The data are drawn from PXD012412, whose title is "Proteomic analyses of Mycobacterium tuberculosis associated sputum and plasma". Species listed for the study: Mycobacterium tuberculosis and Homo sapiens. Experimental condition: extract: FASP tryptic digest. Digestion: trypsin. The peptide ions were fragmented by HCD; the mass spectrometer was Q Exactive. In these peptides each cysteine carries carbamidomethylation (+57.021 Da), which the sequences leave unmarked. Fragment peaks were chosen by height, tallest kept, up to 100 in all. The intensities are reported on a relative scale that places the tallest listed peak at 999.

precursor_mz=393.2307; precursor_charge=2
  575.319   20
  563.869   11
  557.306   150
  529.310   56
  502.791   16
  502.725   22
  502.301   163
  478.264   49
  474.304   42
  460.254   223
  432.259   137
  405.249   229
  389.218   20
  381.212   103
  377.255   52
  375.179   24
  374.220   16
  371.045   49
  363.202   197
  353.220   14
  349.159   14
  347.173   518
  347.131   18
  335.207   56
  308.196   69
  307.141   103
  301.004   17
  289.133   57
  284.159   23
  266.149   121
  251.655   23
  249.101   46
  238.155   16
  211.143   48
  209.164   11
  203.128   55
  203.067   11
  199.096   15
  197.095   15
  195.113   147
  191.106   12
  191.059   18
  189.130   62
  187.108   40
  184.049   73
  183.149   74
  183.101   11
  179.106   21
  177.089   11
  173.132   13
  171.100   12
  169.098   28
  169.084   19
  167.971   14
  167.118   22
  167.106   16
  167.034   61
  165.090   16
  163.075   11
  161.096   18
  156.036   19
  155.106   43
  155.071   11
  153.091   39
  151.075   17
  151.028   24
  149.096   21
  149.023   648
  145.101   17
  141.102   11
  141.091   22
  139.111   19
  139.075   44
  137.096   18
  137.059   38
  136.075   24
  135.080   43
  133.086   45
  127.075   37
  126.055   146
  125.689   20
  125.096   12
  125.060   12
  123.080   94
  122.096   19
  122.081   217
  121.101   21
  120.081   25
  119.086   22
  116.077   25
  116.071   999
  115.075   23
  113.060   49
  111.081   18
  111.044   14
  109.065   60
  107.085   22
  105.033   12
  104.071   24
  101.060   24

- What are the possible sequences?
  IPPPPPAP
Confidence: 0.99

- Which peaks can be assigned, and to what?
  m/z 116.071: y1
m/z 169.098: y2-H2O
m/z 183.149: a2
m/z 187.108: y2
m/z 211.143: b2
m/z 266.149: y3-H2O
m/z 284.159: y3
m/z 308.196: b3
m/z 363.202: y4-H2O
m/z 377.255: a4
m/z 381.212: y4
m/z 389.218: int. PPPP
m/z 405.249: b4
m/z 460.254: int. PPPPA
m/z 474.304: a5
m/z 478.264: y5
m/z 502.301: b5
m/z 557.306: int. PPPPPA
m/z 575.319: y6

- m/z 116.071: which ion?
  The signal at m/z 116.071 is annotated y1: the last residue (P), charge 1+.